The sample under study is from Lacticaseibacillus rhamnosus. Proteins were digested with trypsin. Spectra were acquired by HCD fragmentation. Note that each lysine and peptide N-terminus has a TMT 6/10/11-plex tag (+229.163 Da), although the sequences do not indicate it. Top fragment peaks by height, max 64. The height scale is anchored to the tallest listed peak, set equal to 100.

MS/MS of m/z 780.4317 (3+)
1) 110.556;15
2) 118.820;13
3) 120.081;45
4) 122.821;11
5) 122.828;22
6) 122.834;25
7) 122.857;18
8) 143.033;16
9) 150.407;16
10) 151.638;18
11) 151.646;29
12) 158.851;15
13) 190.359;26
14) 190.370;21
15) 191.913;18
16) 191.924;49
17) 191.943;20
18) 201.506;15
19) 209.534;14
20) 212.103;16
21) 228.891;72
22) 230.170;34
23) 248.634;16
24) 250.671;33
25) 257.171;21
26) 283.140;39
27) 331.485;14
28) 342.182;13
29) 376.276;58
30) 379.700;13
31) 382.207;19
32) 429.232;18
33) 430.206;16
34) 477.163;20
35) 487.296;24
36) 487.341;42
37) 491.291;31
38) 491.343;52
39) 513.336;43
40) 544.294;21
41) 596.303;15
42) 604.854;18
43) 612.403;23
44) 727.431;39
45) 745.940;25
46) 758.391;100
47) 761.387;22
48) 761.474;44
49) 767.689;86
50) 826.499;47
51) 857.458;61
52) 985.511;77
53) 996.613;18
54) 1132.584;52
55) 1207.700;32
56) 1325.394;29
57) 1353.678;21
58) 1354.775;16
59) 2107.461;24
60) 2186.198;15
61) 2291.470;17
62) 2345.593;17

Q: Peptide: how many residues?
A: 17 residues.

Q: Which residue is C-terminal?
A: Residue: lysine (K).

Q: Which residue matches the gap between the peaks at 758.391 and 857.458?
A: gap=99.067; residue=valine (V); residue mass=99.068

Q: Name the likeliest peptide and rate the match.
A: ADQVDVQFPNAVVDVHK
Probability: 0.99

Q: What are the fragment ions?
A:
120.08 → F immonium
230.17 → tag ion
257.17 → y2++
283.14 → PNA internal
376.28 → y1
382.21 → PNAV internal
430.21 → FPNA internal
513.34 → y2
544.29 → b3
596.30 → PNAVVD internal
612.40 → y3
727.43 → y4
758.39 → b5
826.50 → y5
857.46 → b6
985.51 → b7
996.61 → y7
1132.58 → b8
1207.70 → y9
1354.78 → y10

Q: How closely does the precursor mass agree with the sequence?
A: +2.0 ppm, based on a calculated m/z of 780.4302.

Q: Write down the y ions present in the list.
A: y1, y2, y3, y4, y5, y7, y9 and y10.

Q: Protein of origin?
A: Signal transduction histidine-protein kinase ArlS (H0N82_03410, A0A853J1Z1), residues 338 to 354 (not unique: other genes encoding it, 4).